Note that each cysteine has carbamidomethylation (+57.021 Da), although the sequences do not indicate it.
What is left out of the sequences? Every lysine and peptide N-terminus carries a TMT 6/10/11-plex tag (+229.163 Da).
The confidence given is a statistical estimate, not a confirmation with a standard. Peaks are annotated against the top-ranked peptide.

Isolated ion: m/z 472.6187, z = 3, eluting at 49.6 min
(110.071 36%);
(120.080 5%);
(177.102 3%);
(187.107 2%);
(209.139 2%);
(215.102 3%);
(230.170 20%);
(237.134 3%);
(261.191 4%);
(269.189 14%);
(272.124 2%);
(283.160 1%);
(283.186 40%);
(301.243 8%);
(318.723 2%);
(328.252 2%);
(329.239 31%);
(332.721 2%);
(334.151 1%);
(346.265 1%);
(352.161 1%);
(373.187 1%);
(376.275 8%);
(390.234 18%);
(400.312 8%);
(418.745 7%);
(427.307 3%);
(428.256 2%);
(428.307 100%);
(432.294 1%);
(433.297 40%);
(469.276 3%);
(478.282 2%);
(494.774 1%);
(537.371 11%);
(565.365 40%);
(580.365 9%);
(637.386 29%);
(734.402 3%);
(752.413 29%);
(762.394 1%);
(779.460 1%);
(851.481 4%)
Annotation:
376.28: y1 +K
433.30: y2 +G
580.37: y3 +F
637.39: y4 +G
752.41: y5 +N(deam)
851.48: y6 +V
494.77: y7(2+) +H
329.24: b1 +V
428.31: b2 +V
565.37: b3 +H
283.19: b3(2+)
332.72: b4(2+) +V
779.46: b5 +N(deam)
390.23: b5(2+)
418.75: b6(2+) +G
301.24: a1
400.31: a2
537.37: a3
187.11: int VN(deam)-CO
209.14: int VH-CO
215.10: int VN(deam)
237.13: int VH
272.12: int VN(deam)G
352.16: int HVN(deam)
110.07: imm(H)
120.08: imm(F)
230.17: intact tag
Putative peptide: VVHVN(deam)GFGK
Probability: 99%
Modifications: deamidation on N5
Molecular formula: C60[13C]8H108N14[15N]2O16
Calculated monoisotopic mass: 1414.8338 Da
Precursor mass error: +0.3 ppm
Explained intensity: 91%
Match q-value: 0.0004
Order not shown by the fragments: none

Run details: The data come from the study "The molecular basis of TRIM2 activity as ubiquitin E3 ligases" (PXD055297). Species in the dataset: Homo sapiens and Mus musculus. Conditions of this sample: method: TMT isobaric labelling, high pH reversed-phase fractionation, nanoLC-MS/MS DDA; fraction: fraction 3. Cleaved with trypsin. Fragmented using HCD.